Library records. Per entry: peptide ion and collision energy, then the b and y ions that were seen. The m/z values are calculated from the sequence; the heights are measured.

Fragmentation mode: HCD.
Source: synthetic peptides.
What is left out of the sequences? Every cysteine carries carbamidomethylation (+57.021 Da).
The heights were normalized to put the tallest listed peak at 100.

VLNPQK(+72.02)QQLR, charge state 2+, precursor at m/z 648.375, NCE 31
175.119[20] = y_1
213.160[47] = b_2
288.203[9] = y_2
327.203[14] = b_3
372.722[2] = y_5^2+
416.262[9] = y_3
424.255[1] = b_4
436.751[1] = y_6^2+
485.277[100] = y_7^2+
542.299[18] = y_8^2+
544.320[14] = y_4
552.314[1] = b_5
561.319[1] = b_9^2+
744.436[22] = y_5
752.430[1] = b_6
872.495[13] = y_6
969.548[100] = y_7
1083.591[31] = y_8
1196.675[1] = y_9

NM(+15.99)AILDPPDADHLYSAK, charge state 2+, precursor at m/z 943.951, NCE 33
147.113[11] = y_1
262.086[67] = b_2
305.182[3] = y_3
333.123[74] = b_3
446.207[21] = b_4
468.245[5] = y_4
581.329[21] = y_5
607.296[10] = y_11^2+
674.318[2] = b_6
710.332[1] = b_13^2+
718.388[14] = y_6
833.415[4] = y_7
904.452[3] = y_8
1019.479[3] = y_9
1116.532[7] = y_10
1213.585[100] = y_11
1328.612[9] = y_12
1441.696[7] = y_13
1554.780[2] = y_14

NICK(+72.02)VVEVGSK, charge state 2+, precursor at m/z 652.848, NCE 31
147.113[21] = y_1
228.134[79] = b_2
234.145[16] = y_2
291.166[72] = y_3
359.211[1] = y_7^2+
390.235[66] = y_4
459.269[5] = y_8^2+
507.768[1] = b_8^2+
519.277[53] = y_5
595.826[1] = y_10^2+
618.346[83] = y_6
687.349[2] = b_5
717.414[100] = y_7
786.418[1] = b_6
917.530[58] = y_8
1071.550[1] = b_9

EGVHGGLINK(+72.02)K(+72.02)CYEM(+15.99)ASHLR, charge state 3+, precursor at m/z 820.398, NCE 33
175.119[40] = y_1
212.103[5] = b_4^2+
288.203[12] = y_2
512.294[12] = y_4
537.242[4] = b_6
539.288[5] = b_10^2+
583.331[7] = y_5
650.326[8] = b_7
763.410[8] = b_8
848.893[100] = y_12^2+
859.409[6] = y_7
877.453[9] = b_9
1022.472[11] = y_8
1077.569[13] = b_10

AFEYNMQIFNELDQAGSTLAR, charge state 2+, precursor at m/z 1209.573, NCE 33
175.119[23] = y_1
219.113[40] = b_2
246.156[10] = y_2
348.155[25] = b_3
359.240[10] = y_3
460.288[10] = y_4
511.219[4] = b_4
547.320[8] = y_5
604.341[29] = y_6
625.262[6] = b_5
675.378[24] = y_7
756.302[12] = b_6
803.437[78] = y_8
884.361[3] = b_7
918.464[33] = y_9
997.445[2] = b_8
1031.548[37] = y_10
1160.591[25] = y_11
1274.634[45] = y_12
1421.702[100] = y_13
1534.786[47] = y_14
1662.845[26] = y_15
1793.885[13] = y_16
1907.928[6] = y_17

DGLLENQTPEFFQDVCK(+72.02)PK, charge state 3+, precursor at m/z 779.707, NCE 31
147.113[71] = y_1
173.056[6] = b_2
244.166[100] = y_2
286.140[59] = b_3
399.224[40] = b_4
444.282[76] = y_3
528.266[49] = b_5
604.312[19] = y_4
848.406[15] = y_13^2+
1097.511[26] = b_10

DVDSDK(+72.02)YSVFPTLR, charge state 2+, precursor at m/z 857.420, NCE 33
175.119[25] = y_1
215.103[26] = b_2
288.203[6] = y_2
330.130[16] = b_3
389.251[5] = y_3
417.162[6] = b_4
486.303[94] = y_4
532.189[6] = b_5
633.372[77] = y_5
732.305[9] = b_6
732.440[26] = y_6
819.472[100] = y_7
895.368[3] = b_7
982.536[97] = y_8
1182.652[28] = y_9
1297.679[19] = y_10
1384.711[16] = y_11
1499.738[17] = y_12

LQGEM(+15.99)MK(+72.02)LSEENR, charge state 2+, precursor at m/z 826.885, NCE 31
175.119[51] = y_1
242.150[65] = b_2
289.162[35] = y_2
299.171[33] = b_3
418.204[18] = y_3
428.214[10] = b_4
474.243[2] = y_7^2+
510.249[9] = b_8^2+
539.763[1] = y_8^2+
547.247[21] = y_4
575.249[12] = b_5
613.281[12] = y_9^2+
634.279[93] = y_5
677.802[4] = y_10^2+
706.290[10] = b_6
747.363[100] = y_6
770.343[10] = y_12^2+
906.406[15] = b_7
947.479[42] = y_7
1019.490[3] = b_8
1078.520[49] = y_8
1225.555[19] = y_9
1354.598[7] = y_10
1411.619[57] = y_11